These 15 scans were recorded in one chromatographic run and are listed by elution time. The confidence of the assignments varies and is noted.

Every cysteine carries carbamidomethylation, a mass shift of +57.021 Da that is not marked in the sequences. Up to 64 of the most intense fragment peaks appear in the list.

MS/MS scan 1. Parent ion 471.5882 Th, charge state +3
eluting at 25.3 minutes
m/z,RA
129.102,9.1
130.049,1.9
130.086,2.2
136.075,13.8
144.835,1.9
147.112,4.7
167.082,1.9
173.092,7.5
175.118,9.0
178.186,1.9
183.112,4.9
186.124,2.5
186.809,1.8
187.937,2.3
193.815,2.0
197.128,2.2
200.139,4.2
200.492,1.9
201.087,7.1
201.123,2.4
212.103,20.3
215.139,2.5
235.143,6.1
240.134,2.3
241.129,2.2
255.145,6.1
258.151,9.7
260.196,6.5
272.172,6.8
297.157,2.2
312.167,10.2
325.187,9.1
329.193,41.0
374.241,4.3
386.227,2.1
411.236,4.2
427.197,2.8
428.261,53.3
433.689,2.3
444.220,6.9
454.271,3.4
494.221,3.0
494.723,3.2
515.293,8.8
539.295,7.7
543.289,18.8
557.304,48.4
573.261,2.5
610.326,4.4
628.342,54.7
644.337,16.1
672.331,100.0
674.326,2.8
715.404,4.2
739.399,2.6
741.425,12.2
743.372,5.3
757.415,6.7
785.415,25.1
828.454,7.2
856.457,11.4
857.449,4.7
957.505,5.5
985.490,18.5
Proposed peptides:
1. TREGVEIAEVGPR 0.99
Precursor neutral mass: 1411.743 Da
Fragment ions:
| m/z | ion |
|---|---|
| 175.118 | y1 |
| 272.172 | y2 |
| 329.193 | y3 |
| 428.261 | y4 |
| 557.304 | y5 |
| 628.342 | y6 |
| 741.425 | y7 |
| 444.220 | b4 |
| 543.289 | b5 |
| 672.331 | b6 |
| 785.415 | b7 |
| 856.457 | b8 |
| 985.490 | b9 |
| 255.145 | y2-NH3 |
| 312.167 | y3-NH3 |
| 411.236 | y4-NH3 |
| 539.295 | y5-H2O |
| 610.326 | y6-H2O |
| 241.129 | b2-NH3 |
| 427.197 | b4-NH3 |
| 515.293 | a5 |
| 644.337 | a6 |
| 757.415 | a7 |
| 828.454 | a8 |
| 957.505 | a9 |
| 173.092 | int. AE-CO |
| 201.087 | int. AE |

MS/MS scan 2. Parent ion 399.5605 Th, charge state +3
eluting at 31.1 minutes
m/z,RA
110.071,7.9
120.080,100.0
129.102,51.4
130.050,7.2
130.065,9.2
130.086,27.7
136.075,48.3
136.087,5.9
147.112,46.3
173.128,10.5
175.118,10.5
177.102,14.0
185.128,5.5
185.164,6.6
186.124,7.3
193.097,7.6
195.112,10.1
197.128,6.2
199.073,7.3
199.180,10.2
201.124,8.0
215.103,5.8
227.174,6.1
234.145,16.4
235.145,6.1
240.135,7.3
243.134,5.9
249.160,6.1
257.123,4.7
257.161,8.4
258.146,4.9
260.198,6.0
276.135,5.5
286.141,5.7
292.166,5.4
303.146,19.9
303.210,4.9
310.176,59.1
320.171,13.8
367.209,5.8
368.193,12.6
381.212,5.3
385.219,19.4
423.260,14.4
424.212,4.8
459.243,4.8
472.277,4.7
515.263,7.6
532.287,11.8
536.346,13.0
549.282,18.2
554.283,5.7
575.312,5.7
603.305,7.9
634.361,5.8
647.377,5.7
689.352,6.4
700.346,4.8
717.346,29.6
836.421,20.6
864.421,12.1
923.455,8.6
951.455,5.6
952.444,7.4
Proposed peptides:
1. KQQFELIYK 0.99
Precursor neutral mass: 1195.660 Da
Fragment ions:
| m/z | ion |
|---|---|
| 147.112 | y1 |
| 310.176 | y2 |
| 423.260 | y3 |
| 536.346 | y4 |
| 257.161 | b2 |
| 385.219 | b3 |
| 532.287 | b4 |
| 129.102 | y1-H2O |
| 130.086 | y1-NH3 |
| 292.166 | y2-H2O |
| 647.377 | y5-H2O |
| 240.135 | b2-NH3 |
| 120.080 | b2-H2O++ |
| 367.209 | b3-H2O |
| 368.193 | b3-NH3 |
| 515.263 | b4-NH3 |
| 199.180 | int. LI-CO |
| 227.174 | int. LI |
| 243.134 | int. EL |
| 257.123 | int. QQ |
| 276.135 | int. QF |
| 136.075 | imm Y |

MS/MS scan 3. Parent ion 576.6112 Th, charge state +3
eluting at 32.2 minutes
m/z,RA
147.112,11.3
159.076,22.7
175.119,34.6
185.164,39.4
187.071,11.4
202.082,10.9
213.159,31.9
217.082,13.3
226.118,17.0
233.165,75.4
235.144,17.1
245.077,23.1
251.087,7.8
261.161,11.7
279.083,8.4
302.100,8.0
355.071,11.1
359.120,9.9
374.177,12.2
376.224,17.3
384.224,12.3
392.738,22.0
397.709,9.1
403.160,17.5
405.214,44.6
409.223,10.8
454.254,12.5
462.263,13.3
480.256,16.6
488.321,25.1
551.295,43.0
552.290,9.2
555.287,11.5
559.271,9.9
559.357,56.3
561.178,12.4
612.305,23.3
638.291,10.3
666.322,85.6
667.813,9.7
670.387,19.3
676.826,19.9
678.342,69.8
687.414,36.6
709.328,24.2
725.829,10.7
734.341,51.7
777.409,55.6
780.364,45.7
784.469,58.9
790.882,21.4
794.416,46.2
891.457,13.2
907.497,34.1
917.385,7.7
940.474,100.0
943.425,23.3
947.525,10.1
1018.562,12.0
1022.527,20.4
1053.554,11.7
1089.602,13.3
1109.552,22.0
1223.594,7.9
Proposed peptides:
1. FLDENSDLKDAAAYR 0.99
Precursor neutral mass: 1726.812 Da
Fragment ions:
| m/z | ion |
|---|---|
| 175.119 | y1 |
| 409.223 | y3 |
| 480.256 | y4 |
| 551.295 | y5 |
| 666.322 | y6 |
| 794.416 | y7 |
| 397.709 | y7++ |
| 907.497 | y8 |
| 454.254 | y8++ |
| 1022.527 | y9 |
| 1109.552 | y10 |
| 555.287 | y10++ |
| 1223.594 | y11 |
| 612.305 | y11++ |
| 676.826 | y12++ |
| 734.341 | y13++ |
| 790.882 | y14++ |
| 261.161 | b2 |
| 667.813 | y12-H2O++ |
| 725.829 | y13-NH3++ |
| 917.385 | b8-NH3 |
| 233.165 | a2 |
| 359.120 | int. DEN |
Apparently also in the isolation window: DAISNHAAYPQASLIR (3+, m/z 576.30): b2 187.071, y4 488.321, y5 559.357, b6 638.291, y6 687.414, b7 709.328, b8 780.364, y7 784.469, b9 943.425, y8 947.525, y9 1018.562, y10 1089.602

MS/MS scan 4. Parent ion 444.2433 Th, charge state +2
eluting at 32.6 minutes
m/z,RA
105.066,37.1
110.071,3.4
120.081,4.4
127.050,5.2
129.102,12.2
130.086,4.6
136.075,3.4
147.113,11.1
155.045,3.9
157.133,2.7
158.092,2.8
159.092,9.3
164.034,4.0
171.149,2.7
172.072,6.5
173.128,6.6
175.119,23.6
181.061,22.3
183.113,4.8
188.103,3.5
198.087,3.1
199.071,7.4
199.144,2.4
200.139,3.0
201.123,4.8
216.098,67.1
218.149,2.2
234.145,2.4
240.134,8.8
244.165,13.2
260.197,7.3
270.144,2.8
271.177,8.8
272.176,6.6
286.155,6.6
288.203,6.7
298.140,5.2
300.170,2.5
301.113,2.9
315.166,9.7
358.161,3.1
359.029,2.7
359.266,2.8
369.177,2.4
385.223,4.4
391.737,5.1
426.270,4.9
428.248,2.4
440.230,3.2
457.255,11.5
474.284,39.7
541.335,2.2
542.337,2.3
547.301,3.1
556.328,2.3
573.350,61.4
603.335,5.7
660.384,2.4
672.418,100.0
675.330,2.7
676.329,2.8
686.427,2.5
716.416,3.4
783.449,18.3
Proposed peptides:
1. GNLEDVLK 0.90
Precursor neutral mass: 886.472 Da
Fragment ions:
| m/z | ion |
|---|---|
| 147.113 | y1 |
| 260.197 | y2 |
| 359.266 | y3 |
| 603.335 | y5 |
| 716.416 | y6 |
| 172.072 | b2 |
| 129.102 | y1-H2O |
| 130.086 | y1-NH3 |
| 155.045 | b2-NH3 |

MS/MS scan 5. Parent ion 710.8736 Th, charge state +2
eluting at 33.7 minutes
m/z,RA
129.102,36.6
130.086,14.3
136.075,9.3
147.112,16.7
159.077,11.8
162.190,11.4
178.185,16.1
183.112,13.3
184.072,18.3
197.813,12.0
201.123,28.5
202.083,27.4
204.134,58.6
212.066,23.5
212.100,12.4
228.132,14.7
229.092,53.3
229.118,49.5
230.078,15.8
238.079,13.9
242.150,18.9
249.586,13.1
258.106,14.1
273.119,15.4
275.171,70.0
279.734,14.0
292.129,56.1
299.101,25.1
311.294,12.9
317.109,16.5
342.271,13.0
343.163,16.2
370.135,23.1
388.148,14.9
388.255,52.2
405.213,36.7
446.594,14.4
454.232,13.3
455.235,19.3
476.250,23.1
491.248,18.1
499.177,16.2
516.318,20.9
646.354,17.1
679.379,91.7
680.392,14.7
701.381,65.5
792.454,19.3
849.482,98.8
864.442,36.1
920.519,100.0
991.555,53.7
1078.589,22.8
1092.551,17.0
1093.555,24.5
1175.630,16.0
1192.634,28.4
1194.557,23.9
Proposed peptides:
1. IDNSAAGIYQIAGK 0.99
Precursor neutral mass: 1419.733 Da
Fragment ions:
| m/z | ion |
|---|---|
| 147.112 | y1 |
| 204.134 | y2 |
| 275.171 | y3 |
| 388.255 | y4 |
| 516.318 | y5 |
| 679.379 | y6 |
| 792.454 | y7 |
| 849.482 | y8 |
| 920.519 | y9 |
| 991.555 | y10 |
| 1078.589 | y11 |
| 1192.634 | y12 |
| 229.118 | b2 |
| 343.163 | b3 |
| 129.102 | y1-H2O |
| 130.086 | y1-NH3 |
| 201.123 | a2 |
| 159.077 | int. SA |
| 184.072 | int. NS-H2O |
| 202.083 | int. NS |
| 230.078 | int. DN |
| 242.150 | int. QI |
| 273.119 | int. NSA |
| 292.129 | int. YQ |
| 299.101 | int. DNS-H2O |
| 317.109 | int. DNS |
| 388.148 | int. DNSA |
| 405.213 | int. IYQ |
| 476.250 | int. YQIA |
| 136.075 | imm Y |
Apparently also in the isolation window: NNVDIYPLNETK (2+, m/z 710.36): b2 229.092, y4 491.248, y6 701.381, y7 864.442, y9 1092.551

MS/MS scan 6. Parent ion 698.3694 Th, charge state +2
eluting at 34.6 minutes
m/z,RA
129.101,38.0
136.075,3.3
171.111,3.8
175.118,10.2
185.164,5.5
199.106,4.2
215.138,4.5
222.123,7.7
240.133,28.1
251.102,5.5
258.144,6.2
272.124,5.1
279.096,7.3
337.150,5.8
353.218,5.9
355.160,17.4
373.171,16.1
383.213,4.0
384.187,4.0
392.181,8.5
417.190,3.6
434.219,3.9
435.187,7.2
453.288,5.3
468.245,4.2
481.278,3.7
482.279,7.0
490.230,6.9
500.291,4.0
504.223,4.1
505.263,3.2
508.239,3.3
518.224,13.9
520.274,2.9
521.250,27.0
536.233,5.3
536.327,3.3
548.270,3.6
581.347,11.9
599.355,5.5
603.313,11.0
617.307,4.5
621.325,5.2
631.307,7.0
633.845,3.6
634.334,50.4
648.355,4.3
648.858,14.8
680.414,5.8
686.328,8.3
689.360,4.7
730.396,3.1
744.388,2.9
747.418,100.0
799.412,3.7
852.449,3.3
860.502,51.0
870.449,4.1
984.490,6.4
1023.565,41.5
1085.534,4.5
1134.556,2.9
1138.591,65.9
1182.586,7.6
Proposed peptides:
1. EKDYIILSCVR 0.99
Precursor neutral mass: 1394.724 Da
Fragment ions:
| m/z | ion |
|---|---|
| 175.118 | y1 |
| 434.219 | y3 |
| 521.250 | y4 |
| 634.334 | y5 |
| 747.418 | y6 |
| 860.502 | y7 |
| 1023.565 | y8 |
| 1138.591 | y9 |
| 633.845 | y10++ |
| 258.144 | b2 |
| 373.171 | b3 |
| 536.233 | b4 |
| 417.190 | y3-NH3 |
| 504.223 | y4-NH3 |
| 617.307 | y5-NH3 |
| 730.396 | y6-NH3 |
| 240.133 | b2-H2O |
| 355.160 | b3-H2O |
| 518.224 | b4-H2O |
| 631.307 | b5-H2O |
| 744.388 | b6-H2O |
| 508.239 | a4 |
| 689.360 | precursor-H2O++ |
| 251.102 | int. DY-CO |
| 279.096 | int. DY |
| 392.181 | int. DYI |
| 505.263 | int. DYII |
| 520.274 | int. KDYI |
| 136.075 | imm Y |

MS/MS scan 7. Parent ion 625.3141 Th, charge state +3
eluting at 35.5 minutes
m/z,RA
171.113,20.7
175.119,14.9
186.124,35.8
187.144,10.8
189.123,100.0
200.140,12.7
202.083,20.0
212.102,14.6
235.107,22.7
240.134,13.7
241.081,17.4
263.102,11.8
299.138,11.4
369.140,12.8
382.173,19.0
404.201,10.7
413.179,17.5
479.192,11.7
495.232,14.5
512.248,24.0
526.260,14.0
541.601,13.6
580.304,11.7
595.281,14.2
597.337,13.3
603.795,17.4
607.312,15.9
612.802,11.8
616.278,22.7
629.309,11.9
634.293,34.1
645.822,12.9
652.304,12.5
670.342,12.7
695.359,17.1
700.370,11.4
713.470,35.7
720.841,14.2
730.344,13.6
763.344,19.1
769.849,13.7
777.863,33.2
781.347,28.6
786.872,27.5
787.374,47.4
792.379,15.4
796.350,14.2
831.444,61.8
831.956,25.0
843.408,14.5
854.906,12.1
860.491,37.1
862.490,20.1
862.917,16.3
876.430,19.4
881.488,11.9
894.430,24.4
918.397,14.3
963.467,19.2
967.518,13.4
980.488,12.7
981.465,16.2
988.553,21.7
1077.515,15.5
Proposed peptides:
1. EEQKHELSKDFSNLGI 0.90
Precursor neutral mass: 1872.920 Da
Fragment ions:
| m/z | ion |
|---|---|
| 189.123 | y2 |
| 652.304 | b5 |
| 781.347 | b6 |
| 894.430 | b7 |
| 981.465 | b8 |
| 786.872 | b13++ |
| 843.408 | b14++ |
| 171.113 | y2-H2O |
| 241.081 | b2-H2O |
| 369.140 | b3-H2O |
| 634.293 | b5-H2O |
| 763.344 | b6-H2O |
| 382.173 | b6-H2O++ |
| 603.795 | b10-H2O++ |
| 720.841 | b12-H2O++ |
| 777.863 | b13-H2O++ |
| 862.917 | b15-H2O++ |
| 787.374 | b13++ isotope |

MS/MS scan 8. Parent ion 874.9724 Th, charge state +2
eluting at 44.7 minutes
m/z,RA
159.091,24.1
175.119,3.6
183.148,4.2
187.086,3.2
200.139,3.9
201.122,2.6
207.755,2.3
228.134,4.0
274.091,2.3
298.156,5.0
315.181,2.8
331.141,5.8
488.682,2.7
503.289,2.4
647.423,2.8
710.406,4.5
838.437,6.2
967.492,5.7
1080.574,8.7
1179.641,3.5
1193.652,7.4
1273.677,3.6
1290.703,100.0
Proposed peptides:
1. SGWKPILESLQYTAR 0.99
Precursor neutral mass: 1747.930 Da
Fragment ions:
| m/z | ion |
|---|---|
| 175.119 | y1 |
| 838.437 | y7 |
| 967.492 | y8 |
| 1080.574 | y9 |
| 1193.652 | y10 |
| 1290.703 | y11 |
| 331.141 | b3 |
| 1273.677 | y11-NH3 |
| 201.122 | int. SL |
| 315.181 | int. WK |
| 159.091 | imm W |

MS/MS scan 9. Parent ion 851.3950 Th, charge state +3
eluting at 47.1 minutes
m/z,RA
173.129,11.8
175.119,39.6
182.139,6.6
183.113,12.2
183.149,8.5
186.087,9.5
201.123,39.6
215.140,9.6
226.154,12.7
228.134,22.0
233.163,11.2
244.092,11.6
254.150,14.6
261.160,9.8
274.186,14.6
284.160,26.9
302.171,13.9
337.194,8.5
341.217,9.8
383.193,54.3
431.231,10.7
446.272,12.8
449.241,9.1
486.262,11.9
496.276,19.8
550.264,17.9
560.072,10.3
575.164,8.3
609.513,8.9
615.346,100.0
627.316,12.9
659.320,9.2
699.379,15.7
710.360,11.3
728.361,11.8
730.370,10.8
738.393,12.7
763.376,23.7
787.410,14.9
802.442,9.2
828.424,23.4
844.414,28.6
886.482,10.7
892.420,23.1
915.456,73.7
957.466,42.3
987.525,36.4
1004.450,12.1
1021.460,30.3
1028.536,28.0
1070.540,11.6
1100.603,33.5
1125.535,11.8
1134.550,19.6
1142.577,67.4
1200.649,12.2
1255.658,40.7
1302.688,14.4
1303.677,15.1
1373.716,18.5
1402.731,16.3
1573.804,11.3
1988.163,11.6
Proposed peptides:
1. EVPGVEIMTSSCQLEENVM[Oxidation]EVR 0.90
Precursor neutral mass: 2551.163 Da
Fragment ions:
| m/z | ion |
|---|---|
| 175.119 | y1 |
| 274.186 | y2 |
| 550.264 | y4 |
| 763.376 | y6 |
| 892.420 | y7 |
| 1021.460 | y8 |
| 1134.550 | y9 |
| 383.193 | b4 |
| 699.379 | y6-CH4SO |
| 828.424 | y7-CH4SO |
| 957.466 | y8-CH4SO |
| 1070.540 | y9-CH4SO |
| 201.123 | a2 |
| 254.150 | int. VPG |
| 496.276 | int. PGVEI |
| 627.316 | int. PGVEIM |

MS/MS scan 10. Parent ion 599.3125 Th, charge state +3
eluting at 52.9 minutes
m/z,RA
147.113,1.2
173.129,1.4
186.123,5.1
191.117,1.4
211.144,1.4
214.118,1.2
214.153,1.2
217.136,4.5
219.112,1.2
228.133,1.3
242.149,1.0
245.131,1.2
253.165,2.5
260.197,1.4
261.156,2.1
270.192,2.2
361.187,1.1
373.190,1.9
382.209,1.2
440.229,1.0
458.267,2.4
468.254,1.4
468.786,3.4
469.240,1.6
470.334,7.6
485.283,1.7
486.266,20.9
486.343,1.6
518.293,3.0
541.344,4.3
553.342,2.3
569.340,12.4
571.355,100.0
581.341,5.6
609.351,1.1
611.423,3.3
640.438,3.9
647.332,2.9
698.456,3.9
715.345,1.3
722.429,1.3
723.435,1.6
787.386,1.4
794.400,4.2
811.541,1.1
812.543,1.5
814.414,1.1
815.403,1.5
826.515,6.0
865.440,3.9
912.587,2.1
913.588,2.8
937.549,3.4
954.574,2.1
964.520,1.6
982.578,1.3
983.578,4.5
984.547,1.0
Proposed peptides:
1. FANLEASVVAFEGSINK 0.90
Precursor neutral mass: 1794.916 Da
Fragment ions:
| m/z | ion |
|---|---|
| 147.113 | y1 |
| 261.156 | y2 |
| 518.293 | y5 |
| 647.332 | y6 |
| 794.400 | y7 |
| 865.440 | y8 |
| 219.112 | b2 |
| 715.345 | b7-H2O |
| 814.414 | b8-H2O |
| 191.117 | a2 |

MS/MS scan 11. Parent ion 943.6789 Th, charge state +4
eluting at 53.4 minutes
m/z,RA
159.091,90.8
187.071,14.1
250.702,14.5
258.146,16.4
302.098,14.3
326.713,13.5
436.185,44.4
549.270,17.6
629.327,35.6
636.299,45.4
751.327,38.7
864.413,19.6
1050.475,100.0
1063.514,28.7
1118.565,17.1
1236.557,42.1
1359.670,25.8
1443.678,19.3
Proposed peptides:
1. ELNNVQHEVNSLTEQDAEADEGLWGEIDSLCEK 0.90
Precursor neutral mass: 3770.686 Da
Fragment ions:
| m/z | ion |
|---|---|
| 436.185 | y3 |
| 549.270 | y4 |
| 636.299 | y5 |
| 751.327 | y6 |
| 864.413 | y7 |
| 1050.475 | y9 |
| 1236.557 | y10 |
| 1063.514 | b9 |
| 258.146 | y2-H2O |
| 1359.670 | b12-H2O |
| 187.071 | int. DA |
| 302.098 | int. DEG |
| 159.091 | imm W |

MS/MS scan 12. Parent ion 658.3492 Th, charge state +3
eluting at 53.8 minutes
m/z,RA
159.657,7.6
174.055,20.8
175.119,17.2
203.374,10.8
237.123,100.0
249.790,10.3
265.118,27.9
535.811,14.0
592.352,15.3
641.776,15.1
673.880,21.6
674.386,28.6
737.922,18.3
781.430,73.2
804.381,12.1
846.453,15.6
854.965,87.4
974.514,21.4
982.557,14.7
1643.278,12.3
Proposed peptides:
1. TYFSQYIAPLRDVIMR 0.90
Precursor neutral mass: 1972.026 Da
Fragment ions:
| m/z | ion |
|---|---|
| 175.119 | y1 |
| 535.811 | y9++ |
| 592.352 | y10++ |
| 673.880 | y11++ |
| 781.430 | y13++ |
| 854.965 | y14++ |
| 265.118 | b2 |
| 982.557 | y8-NH3 |
| 846.453 | y14-NH3++ |
| 237.123 | a2 |
| 674.386 | y11++ isotope |

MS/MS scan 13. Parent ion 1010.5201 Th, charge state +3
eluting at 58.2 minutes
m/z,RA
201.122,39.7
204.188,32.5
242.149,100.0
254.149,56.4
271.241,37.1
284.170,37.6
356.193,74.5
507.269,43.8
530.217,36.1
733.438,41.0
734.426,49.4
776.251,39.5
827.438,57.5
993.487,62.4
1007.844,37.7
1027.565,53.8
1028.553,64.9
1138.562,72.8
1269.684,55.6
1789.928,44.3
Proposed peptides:
1. LQNLLEESNSLDYELLQSLGAQSSLHK 0.60
Precursor neutral mass: 3028.538 Da
Fragment ions:
| m/z | ion |
|---|---|
| 284.170 | y2 |
| 827.438 | y8 |
| 1027.565 | y10 |
| 242.149 | b2 |
| 356.193 | b3 |
| 1138.562 | y11-NH3 |

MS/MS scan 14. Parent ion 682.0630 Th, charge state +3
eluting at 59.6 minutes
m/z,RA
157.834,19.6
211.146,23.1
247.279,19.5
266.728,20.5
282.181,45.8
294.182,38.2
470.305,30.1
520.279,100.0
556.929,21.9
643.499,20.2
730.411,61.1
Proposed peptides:
1. VSLVAVPLAYSTLPIPEFK 0.60
Precursor neutral mass: 2043.167 Da
Fragment ions:
| m/z | ion |
|---|---|
| 294.182 | y2 |
| 520.279 | y4 |
| 730.411 | y6 |
| 470.305 | b5 |
| 282.181 | b3-H2O |
| 211.146 | int. PL |

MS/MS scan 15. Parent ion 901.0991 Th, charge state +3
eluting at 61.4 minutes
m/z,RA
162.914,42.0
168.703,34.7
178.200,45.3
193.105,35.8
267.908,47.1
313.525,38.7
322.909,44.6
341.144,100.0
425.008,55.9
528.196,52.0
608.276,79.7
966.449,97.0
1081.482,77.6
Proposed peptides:
1. NSPAEDDVIIPQDILDCVVTNSMR 0.60
Precursor neutral mass: 2700.275 Da
Fragment ions:
| m/z | ion |
|---|---|
| 608.276 | y5 |
| 966.449 | y8 |
| 1081.482 | y9 |
| 341.144 | int. PQD |
| 528.196 | int. PAEDD |

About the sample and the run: Sample: Saccharomyces cerevisiae. The study asks when and how the nonsense-mediated mRNA decay factors Upf1, Upf2 and Upf3 associate with ribosomes in yeast. FLAG-tagged wild-type and mutant Upf proteins were immunopurified with their bound ribosomes, and the input and immunopurified ribosome fractions were analysed by mass spectrometry. Biological triplicates of each strain were measured in technical triplicate. RNase I-digested lysates; anti-FLAG immunopurification of ribosomes; sucrose cushion pelleting; short SDS-PAGE, in-gel trypsin digestion; nanoLC C18 reversed-phase, 60 min gradient; data-dependent HCD MS/MS on Orbitrap Fusion Lumos or Q Exactive. Recorded for this sample: method: Orbitrap Fusion Lumos, C-terminal FLAG tag dataset. The digest was prepared with trypsin.